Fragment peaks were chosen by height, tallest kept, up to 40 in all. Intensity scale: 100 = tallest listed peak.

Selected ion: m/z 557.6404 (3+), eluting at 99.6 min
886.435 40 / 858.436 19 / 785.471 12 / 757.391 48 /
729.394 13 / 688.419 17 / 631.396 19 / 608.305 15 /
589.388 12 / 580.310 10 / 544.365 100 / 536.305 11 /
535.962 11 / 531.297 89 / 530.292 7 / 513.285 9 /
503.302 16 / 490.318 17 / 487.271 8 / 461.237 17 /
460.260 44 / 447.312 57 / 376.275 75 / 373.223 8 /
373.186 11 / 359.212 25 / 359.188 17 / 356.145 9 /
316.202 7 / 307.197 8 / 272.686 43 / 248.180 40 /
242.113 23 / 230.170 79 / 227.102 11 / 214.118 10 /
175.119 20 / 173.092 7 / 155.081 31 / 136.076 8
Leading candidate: [+229.1629]-ETAPEEPGSPAK[+229.1629] (near certain, 99%)
Molecular formula: C67[13C]8H121N15[15N]2O25
Monoisotopic mass: 1669.8929 Da
Precursor mass error: +3.9 ppm
Bond coverage: 10 of 11
Measured neutral mass: 1669.899 Da
Matched peaks:
544.37	y3
531.30	b3
230.17	tag ion
376.28	y1
447.31	y2
757.39	b5
460.26	b2
272.69	y3 2+
886.44	b6
155.08	int(PG)
359.21	b1
242.11	int(PGS)
858.44	a6
631.40	y4
688.42	y5
503.30	a3
729.39	a5
785.47	y6
227.10	int(PE)
356.15	int(PEE)
513.29	b3-H2O
307.20	y4-H2O 2+
316.20	y4 2+
173.09	int(TA)

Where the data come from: organism=Homo sapiens. For digestion, trypsin was used. Spectra were recorded on Q Exactive using HCD fragmentation.